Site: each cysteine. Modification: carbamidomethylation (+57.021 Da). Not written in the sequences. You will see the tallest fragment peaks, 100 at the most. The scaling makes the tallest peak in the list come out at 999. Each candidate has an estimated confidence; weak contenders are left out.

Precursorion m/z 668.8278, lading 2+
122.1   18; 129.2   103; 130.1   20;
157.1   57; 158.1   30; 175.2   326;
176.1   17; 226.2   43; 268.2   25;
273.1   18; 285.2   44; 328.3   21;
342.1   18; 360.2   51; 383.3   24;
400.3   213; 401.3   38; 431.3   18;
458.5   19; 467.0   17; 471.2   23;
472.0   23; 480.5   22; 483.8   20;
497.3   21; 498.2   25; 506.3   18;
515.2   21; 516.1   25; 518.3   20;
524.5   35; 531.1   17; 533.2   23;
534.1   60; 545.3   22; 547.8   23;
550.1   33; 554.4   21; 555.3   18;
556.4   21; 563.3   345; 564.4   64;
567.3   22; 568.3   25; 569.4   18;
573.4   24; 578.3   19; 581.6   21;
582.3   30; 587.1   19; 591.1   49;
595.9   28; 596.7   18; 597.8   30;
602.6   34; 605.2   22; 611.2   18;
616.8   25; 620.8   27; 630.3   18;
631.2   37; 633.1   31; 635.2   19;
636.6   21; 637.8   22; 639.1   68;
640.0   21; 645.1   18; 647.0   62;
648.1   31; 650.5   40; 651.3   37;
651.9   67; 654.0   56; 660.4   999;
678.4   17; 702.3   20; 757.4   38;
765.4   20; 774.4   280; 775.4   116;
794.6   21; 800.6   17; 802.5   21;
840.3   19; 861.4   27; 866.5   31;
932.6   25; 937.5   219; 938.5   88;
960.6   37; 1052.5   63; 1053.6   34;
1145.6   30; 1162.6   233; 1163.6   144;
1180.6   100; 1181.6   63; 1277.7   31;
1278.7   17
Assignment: RKDATSDSVSDR
Reliability: firm
PTMs: none
Molecular formula: C51H89N19O23
Theoretical neutral mass: 1335.6379 Da
Precursor error: +2.4 ppm
Peak assignments: 129.2 -> a1, 175.2 -> y1, 268.2 -> b2-NH3, 285.2 -> b2, 360.2 -> y3-NH3, 400.3 -> b3, 401.3 -> b3 isotope, 545.3 -> y5-H2O, 554.4 -> b5-H2O, 563.3 -> y5, 564.4 -> y5 isotope, 757.4 -> b7-NH3, 765.4 -> y7, 774.4 -> b7, 775.4 -> b7 isotope, 861.4 -> b8, 866.5 -> y8, 932.6 -> a9, 937.5 -> y9, 938.5 -> y9 isotope, 960.6 -> b9, 1052.5 -> y10, 1053.6 -> y10 isotope, 1145.6 -> b11-NH3, 1162.6 -> b11, 1180.6 -> y11, 1181.6 -> y11 isotope

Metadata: Sample source (organism): Trypanosoma brucei. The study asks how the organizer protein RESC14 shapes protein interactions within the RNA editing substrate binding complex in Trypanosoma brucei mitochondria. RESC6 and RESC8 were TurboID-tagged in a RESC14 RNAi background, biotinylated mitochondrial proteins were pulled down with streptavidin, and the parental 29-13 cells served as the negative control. Recorded for this sample: strain: procyclic form 29-13; material: mitochondrial extract; extract: streptavidin pulldown of biotinylated proteins; genotype: RESC6-TurboID, RESC14 RNAi. The proteins were cleaved with trypsin. Setup: Orbitrap Fusion Lumos, HCD. Fragments were measured at unit resolution, so match them within 0.5 m/z.